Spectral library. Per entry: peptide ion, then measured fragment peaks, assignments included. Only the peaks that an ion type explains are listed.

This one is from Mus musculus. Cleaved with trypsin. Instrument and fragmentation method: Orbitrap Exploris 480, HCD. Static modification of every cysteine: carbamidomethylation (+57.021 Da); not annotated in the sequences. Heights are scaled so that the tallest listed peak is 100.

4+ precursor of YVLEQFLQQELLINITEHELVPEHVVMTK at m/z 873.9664
110.0712	39	immonium H
120.0807	80	immonium F
129.1020	31	y1-18
136.0755	98	immonium Y
147.1128	23	y1
215.1388	21	internal IT
233.1646	29	internal FL-28
235.1438	98	a2
240.0985	29	internal EQ-18
242.1497	26	internal LQ
243.1327	33	internal LE
258.1080	37	internal EQ
261.1592	30	internal FL
263.1385	68	b2
371.1915	36	internal LEQ
379.2004	21	y3
470.7479	19	y8(2+)
478.2701	28	y4
714.4092	19	y6
780.3925	31	b6
893.4667	27	b7
938.4811	28	y16(2+)
940.4911	100	y8
995.0313	20	y17(2+)
995.5367	43	y17(2+) isotope
1039.5476	28	y9
1051.5552	29	y18(2+)
1152.6489	18	y10
1418.7422	41	y12
Probability correct: 99%